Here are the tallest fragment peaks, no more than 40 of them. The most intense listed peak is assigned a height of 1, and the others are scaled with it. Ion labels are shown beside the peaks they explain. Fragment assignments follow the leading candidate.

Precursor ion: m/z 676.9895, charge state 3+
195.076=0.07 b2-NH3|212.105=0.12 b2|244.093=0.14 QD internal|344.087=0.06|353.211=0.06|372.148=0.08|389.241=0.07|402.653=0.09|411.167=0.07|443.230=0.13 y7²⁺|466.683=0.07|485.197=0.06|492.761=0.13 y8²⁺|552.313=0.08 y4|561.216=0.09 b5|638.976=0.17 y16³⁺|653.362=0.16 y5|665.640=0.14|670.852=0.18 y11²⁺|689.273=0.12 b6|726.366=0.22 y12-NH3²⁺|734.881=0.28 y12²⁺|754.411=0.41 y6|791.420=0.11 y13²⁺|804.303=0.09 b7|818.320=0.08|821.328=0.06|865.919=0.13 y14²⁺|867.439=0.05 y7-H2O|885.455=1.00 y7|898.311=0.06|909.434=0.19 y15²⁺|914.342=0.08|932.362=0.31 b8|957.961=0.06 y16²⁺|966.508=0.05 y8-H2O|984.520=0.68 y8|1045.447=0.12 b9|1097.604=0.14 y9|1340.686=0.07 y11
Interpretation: NPSC[Methylthio]IQDQIVMTTYNKK (almost certain)
Chemical formula: C85H141N23O28S3; Precursor mass error: -0.6 ppm; Explained intensity: 85%; Bond coverage: 13 of 16; Residues the ladder does not order: Y14-K17

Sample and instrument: Species sampled: Paramecium triaurelia. Proteins were subjected to digestion with trypsin. The instrument was LTQ Orbitrap Elite.